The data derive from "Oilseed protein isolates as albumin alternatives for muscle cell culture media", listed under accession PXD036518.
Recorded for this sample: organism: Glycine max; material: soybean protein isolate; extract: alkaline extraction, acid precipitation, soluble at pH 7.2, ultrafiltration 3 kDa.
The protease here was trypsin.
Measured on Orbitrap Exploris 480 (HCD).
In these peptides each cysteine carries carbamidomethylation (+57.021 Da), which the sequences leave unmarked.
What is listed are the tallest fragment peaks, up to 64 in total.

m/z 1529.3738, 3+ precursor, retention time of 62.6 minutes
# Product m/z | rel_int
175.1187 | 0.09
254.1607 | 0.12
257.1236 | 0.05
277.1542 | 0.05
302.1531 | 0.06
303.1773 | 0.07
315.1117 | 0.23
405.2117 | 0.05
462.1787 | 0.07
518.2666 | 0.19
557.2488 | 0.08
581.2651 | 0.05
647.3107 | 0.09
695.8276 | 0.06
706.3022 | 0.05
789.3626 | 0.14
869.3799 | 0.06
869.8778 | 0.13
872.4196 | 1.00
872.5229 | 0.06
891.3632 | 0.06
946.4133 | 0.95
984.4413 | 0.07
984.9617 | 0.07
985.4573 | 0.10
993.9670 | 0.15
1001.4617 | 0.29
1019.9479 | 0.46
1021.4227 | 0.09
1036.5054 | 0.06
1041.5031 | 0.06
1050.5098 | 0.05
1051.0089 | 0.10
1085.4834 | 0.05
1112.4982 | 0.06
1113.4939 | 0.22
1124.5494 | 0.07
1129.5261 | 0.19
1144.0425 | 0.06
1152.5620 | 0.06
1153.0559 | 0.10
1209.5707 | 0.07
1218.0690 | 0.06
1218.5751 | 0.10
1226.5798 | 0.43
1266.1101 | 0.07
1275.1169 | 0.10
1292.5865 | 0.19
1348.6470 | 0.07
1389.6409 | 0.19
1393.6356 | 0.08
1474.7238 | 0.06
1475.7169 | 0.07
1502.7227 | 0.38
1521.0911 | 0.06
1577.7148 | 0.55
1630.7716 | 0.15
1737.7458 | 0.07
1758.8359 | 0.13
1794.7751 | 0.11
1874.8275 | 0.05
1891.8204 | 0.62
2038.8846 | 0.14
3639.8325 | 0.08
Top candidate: RPSYTN(-17.03)GPQEIYIQQGNGIFGMIFPGCPSTYQEPQESQQR (confidence 0.45); else RPSYTNGPQ(-17.03)EIYIQQGNGIFGMIFPGCPSTYQEPQESQQR (confidence 0.25)
Too few site-determining ions to place the modification firmly.
Ion assignments (top candidate):
y1: 175.1187
y2: 303.1773
y4: 518.2666
y5: 647.3107
y7: 872.4196
y8: 1001.4617
y9: 1129.5261
y10: 1292.5865
y11: 1393.6356
y13: 1577.7148
y13^2+: 789.3626
y14: 1737.7458
y14^2+: 869.3799
y15: 1794.7751
y16: 1891.8204
y16^2+: 946.4133
y17: 2038.8846
y17^2+: 1019.9479
b2: 254.1607
b10: 1113.4939
b10^2+: 557.2488
b11: 1226.5798
b12: 1389.6409
b13: 1502.7227
b14: 1630.7716
b15: 1758.8359
b18^2+: 993.9670
b19^2+: 1050.5098
b21^2+: 1152.5620
b22^2+: 1218.0690
y9-NH3: 1112.4982
b18-H2O^2+: 984.9617
b18-NH3^2+: 985.4573
b19-H2O^2+: 1041.5031
b21-NH3^2+: 1144.0425
b23-NH3^2+: 1266.1101
a13: 1474.7238
internal QQ: 257.1236
internal IY: 277.1542
internal GMI: 302.1531
internal PGC: 315.1117
internal YIQ: 405.2117
internal FPGC: 462.1787
internal PSTYQE: 706.3022
b19^2+ 13C: 1051.0089
b21^2+ 13C: 1153.0559
b22^2+ 13C: 1218.5751
a13 13C: 1475.7169